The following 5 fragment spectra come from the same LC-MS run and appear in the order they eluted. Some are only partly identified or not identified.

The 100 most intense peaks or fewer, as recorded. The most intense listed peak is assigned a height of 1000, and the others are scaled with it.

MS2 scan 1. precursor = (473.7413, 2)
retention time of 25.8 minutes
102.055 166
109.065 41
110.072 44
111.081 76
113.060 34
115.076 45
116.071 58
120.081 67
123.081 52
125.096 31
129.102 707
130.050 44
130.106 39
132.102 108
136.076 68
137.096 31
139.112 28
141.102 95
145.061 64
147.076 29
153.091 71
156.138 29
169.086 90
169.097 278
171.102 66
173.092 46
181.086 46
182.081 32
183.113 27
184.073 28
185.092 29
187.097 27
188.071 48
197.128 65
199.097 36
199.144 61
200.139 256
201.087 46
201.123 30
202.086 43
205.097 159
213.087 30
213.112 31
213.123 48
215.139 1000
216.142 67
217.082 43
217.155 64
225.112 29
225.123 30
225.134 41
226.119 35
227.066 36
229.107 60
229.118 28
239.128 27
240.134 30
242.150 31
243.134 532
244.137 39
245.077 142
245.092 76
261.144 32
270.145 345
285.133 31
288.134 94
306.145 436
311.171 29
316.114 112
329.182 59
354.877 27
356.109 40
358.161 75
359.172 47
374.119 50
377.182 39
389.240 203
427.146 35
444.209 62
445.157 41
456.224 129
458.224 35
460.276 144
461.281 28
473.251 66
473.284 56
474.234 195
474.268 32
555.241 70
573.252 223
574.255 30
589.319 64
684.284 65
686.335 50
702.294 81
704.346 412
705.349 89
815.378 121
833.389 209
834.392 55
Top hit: LEDEAKEL [almost certain]
PTMs: none; Molecular formula: C40H67N9O17; Matched intensity: 40%; Bond coverage: 7 of 7; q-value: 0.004; Organism: Mus musculus
Annotation:
m/z 215.14: a2
m/z 243.13: b2
m/z 704.35: y6
m/z 833.39: y7
m/z 389.24: y3
m/z 102.06: immonium E
m/z 460.28: y4
m/z 815.38: b7
m/z 316.11: int(DEA)
m/z 132.10: y1
m/z 705.35: y6 iso1
m/z 358.16: b3
m/z 216.14: a2 iso1
m/z 589.32: y5
m/z 444.21: int(DEAK)
m/z 329.18: int(EAK)
m/z 834.39: y7 iso1
m/z 374.12: int(EDE)
m/z 686.34: b6
m/z 445.16: int(EDEA)
m/z 356.11: int(EDE-H2O)
m/z 244.14: b2 iso1
m/z 458.22: int(EAKE)
m/z 261.14: y2
m/z 225.12: b2-H2O
m/z 311.17: int(EAK-H2O)
m/z 461.28: y4 iso1

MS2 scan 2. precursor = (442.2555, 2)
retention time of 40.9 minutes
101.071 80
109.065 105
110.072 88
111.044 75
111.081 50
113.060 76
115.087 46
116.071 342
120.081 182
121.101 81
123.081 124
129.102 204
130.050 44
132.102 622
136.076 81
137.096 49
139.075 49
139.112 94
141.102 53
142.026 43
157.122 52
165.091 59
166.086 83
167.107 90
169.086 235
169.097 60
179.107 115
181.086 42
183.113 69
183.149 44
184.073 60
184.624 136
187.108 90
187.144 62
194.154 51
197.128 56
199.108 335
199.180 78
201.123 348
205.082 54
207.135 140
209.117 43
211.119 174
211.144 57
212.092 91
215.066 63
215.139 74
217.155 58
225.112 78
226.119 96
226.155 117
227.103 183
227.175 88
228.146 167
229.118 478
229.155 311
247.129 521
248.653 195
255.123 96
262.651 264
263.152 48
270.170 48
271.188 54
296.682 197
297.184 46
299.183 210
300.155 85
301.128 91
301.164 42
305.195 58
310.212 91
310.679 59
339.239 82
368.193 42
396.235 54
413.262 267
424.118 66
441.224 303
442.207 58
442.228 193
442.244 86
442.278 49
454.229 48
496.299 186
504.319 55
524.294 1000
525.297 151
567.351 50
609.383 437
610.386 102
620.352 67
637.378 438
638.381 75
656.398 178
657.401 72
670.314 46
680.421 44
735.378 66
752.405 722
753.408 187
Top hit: ARAPQLDL [highly likely]
PTMs: none; Molecular formula: C38H66N12O12; Matched intensity: 44%; Bond coverage: 6 of 7; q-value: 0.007; Organism: Mus musculus
Annotation:
m/z 524.29: b5
m/z 752.41: b7
m/z 132.10: y1
m/z 247.13: y2
m/z 229.12: y2-H2O
m/z 637.38: b6
m/z 609.38: a6
m/z 262.65: b5++
m/z 299.18: b3
m/z 753.41: b7 iso1
m/z 496.30: a5
m/z 211.12: b2-NH3
m/z 228.15: b2
m/z 525.30: b5 iso1
m/z 610.39: a6 iso1
m/z 101.07: immonium Q
m/z 638.38: b6 iso1
m/z 620.35: b6-NH3
m/z 735.38: b7-NH3
m/z 310.68: b6-NH3++
m/z 396.24: b4
m/z 271.19: a3
m/z 263.15: b5++ iso1
m/z 454.23: int(PQLD)
m/z 368.19: b7-NH3++

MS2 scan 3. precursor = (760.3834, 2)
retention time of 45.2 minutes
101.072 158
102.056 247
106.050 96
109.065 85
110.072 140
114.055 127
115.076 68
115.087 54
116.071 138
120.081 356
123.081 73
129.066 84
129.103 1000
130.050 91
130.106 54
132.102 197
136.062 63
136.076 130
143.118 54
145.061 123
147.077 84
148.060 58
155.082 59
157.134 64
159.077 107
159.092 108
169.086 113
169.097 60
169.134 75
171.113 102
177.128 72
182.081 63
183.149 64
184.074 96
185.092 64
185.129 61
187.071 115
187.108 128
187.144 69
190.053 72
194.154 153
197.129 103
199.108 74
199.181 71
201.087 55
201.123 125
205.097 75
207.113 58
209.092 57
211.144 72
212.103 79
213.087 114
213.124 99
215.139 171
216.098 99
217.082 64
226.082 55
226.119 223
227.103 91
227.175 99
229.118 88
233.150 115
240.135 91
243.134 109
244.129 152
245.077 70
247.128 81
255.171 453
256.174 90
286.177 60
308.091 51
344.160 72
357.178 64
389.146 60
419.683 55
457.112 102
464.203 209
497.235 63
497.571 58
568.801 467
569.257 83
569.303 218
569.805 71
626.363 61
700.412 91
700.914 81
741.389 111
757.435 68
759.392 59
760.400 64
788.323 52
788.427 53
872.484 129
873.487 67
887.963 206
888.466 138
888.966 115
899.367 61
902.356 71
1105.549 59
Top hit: unassigned

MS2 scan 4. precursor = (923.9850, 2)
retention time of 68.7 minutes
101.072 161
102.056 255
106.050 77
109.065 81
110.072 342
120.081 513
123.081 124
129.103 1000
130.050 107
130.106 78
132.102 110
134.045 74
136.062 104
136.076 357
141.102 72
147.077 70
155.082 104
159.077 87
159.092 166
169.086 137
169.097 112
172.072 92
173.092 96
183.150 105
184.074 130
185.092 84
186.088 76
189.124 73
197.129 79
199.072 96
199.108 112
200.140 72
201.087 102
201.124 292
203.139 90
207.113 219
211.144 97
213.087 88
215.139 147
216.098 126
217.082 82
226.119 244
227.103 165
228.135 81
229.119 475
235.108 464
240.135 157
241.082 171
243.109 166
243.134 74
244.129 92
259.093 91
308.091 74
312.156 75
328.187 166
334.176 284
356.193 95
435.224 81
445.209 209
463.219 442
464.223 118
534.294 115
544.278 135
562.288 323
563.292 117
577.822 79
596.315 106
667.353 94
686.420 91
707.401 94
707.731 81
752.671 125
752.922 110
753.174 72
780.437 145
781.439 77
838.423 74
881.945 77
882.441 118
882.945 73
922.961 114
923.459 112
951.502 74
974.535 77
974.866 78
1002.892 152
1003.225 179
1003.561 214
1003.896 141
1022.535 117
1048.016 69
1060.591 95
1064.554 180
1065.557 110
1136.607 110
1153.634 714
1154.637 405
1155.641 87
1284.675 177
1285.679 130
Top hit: unidentified
A peptide near this m/z would explain some peaks: SFVEVMPQNQKAIGNAL/2 at m/z 923.49, with y1 132.10, y2 203.14, b2 235.11, b3 334.18, b4 463.22, b5 562.29, y7 686.42, y11 1153.63, y12 1284.68

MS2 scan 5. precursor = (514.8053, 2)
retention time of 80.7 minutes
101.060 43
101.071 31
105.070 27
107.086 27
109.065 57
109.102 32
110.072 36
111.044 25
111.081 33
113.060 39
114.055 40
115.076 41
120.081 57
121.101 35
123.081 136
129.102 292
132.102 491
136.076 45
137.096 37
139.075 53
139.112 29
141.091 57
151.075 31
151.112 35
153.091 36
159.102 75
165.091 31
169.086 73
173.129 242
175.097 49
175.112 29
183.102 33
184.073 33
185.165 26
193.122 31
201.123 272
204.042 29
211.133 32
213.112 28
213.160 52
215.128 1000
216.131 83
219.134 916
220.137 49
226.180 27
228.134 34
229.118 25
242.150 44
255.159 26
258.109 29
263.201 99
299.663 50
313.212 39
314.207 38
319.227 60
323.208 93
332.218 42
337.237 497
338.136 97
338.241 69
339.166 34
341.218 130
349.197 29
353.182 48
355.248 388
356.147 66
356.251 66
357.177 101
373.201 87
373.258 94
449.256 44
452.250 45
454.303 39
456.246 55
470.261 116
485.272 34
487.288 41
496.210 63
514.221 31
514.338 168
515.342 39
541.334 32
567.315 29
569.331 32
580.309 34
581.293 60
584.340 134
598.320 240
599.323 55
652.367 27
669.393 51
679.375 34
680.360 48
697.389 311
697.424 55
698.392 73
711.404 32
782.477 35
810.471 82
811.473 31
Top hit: (+42.01)-AKVEQVLSL [almost certain]
PTMs: acetylation on the N-terminus; Molecular formula: C46H81N11O15; Matched intensity: 41%; Bond coverage: 8 of 8; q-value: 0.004; Organism: Mus musculus
Annotation:
m/z 219.13: y2
m/z 132.10: y1
m/z 697.39: b6
m/z 201.12: y2-H2O
m/z 598.32: b5
m/z 341.22: b3
m/z 470.26: b4
m/z 357.18: int(VEQ)
m/z 323.21: b3-H2O
m/z 810.47: b7
m/z 698.39: b6 iso1
m/z 581.29: b5-NH3
m/z 599.32: b5 iso1
m/z 456.25: int(VEQV)
m/z 669.39: a6
m/z 299.66: b5++
m/z 220.14: y2 iso1
m/z 680.36: b6-NH3
m/z 452.25: b4-H2O
m/z 449.26: b8++
m/z 242.15: b2
m/z 332.22: y3
m/z 114.06: b1
m/z 314.21: y3-H2O
m/z 782.48: a7
m/z 580.31: b5-H2O
m/z 339.17: int(VEQ-H2O)
m/z 679.38: b6-H2O
m/z 485.27: int(KVEQ)
m/z 541.33: y5-H2O
m/z 101.07: immonium Q
m/z 811.47: b7 iso1
m/z 349.20: b6++

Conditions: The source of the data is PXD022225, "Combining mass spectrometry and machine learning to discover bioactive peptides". The material is from Mus musculus. Sample details: material: brain; strain: C57BL/KS; genotype: Lepr db/+; health: lean control; time: age 15 weeks. The peptides were measured without protease digestion. Fragmentation | HCD.